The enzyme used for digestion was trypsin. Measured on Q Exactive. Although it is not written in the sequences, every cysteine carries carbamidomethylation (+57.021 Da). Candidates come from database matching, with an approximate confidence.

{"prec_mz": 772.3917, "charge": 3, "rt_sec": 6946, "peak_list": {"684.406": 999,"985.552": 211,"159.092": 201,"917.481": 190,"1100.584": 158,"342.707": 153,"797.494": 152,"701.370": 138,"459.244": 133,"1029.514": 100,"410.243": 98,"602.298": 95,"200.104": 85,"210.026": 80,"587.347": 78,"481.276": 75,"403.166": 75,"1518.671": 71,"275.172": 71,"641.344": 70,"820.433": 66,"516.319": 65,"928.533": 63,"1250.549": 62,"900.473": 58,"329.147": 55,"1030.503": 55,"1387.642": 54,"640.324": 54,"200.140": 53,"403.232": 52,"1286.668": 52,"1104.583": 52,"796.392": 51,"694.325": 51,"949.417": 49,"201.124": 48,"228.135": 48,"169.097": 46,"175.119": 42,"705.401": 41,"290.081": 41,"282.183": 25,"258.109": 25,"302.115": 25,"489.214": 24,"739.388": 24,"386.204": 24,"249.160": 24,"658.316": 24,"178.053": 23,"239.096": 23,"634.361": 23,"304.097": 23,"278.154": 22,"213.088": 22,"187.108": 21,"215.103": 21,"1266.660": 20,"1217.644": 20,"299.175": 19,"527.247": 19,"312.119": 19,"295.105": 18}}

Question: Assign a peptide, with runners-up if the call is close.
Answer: AKCEIVAQEWDGMIPALQAGK (99%)

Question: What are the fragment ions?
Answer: immonium W 159.092, internal PA 169.097, y2-NH3 187.108, internal AQ 200.104, b2 200.140, internal QE 258.109, y3 275.172, internal IPA 282.183, internal CE 290.081, internal VAQ 299.175, internal WD 302.115, internal DGM 304.097, internal AQE 329.147, y7(2+) 342.707, y4-NH3 386.204, internal CEI 403.166, y4 403.232, internal PALQ 410.243, internal PALQA 481.276, b4 489.214, y5 516.319, y6 587.347, b5 602.298, y7 684.406, b12(2+) 694.325, b6 701.370, y8 797.494, b8 900.473, y9 928.533, y10 985.552, b9 1029.514, y11 1100.584, y12 1286.668, b12 1387.642, b13 1518.671

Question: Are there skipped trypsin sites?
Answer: Count: 1. Location: after K2.

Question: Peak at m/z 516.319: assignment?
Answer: m/z 516.319 is identified as y5, representing the last 5 residues (LQAGK), charge 1+.

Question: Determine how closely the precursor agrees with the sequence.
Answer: Theoretical m/z = 772.3889, thus error = +3.6 ppm.

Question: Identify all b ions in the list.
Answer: b2, b4, b5, b6, b8, b9, b12 and b13.